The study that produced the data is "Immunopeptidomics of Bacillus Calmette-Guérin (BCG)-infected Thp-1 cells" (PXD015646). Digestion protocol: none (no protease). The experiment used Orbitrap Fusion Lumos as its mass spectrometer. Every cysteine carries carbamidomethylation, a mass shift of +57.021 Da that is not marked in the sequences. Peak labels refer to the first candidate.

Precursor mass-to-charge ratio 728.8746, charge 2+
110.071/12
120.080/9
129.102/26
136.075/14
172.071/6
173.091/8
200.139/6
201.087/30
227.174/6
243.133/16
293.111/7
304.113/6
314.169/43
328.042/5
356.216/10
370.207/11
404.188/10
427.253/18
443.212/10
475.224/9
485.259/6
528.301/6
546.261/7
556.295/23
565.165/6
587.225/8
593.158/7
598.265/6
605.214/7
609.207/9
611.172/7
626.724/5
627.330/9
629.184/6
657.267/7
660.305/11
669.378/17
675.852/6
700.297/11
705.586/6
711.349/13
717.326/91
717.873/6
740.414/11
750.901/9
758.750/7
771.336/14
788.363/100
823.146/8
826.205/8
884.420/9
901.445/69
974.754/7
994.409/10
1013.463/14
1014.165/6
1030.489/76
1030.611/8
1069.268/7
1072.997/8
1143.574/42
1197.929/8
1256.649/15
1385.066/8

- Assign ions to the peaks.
  172.07 is int(GN), 173.09 is a2, 201.09 is b2, 227.17 is int(IL), 243.13 is int(EI), 314.17 is b3, 356.22 is int(EIL), 404.19 is y3, 427.25 is b4, 475.22 is y4, 485.26 is int(EILE), 528.30 is a5, 546.26 is y5, 556.30 is b5, 660.31 is y6, 669.38 is b6, 700.30 is y7-17, 717.33 is y7, 740.41 is b7, 771.34 is y8-17, 788.36 is y8, 884.42 is y9-17, 901.45 is y9, 1013.46 is y10-17, 1030.49 is y10, 1143.57 is y11, 1256.65 is y12

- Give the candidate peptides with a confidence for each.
  AEILELAGNAARDN
Confidence in the match: 99%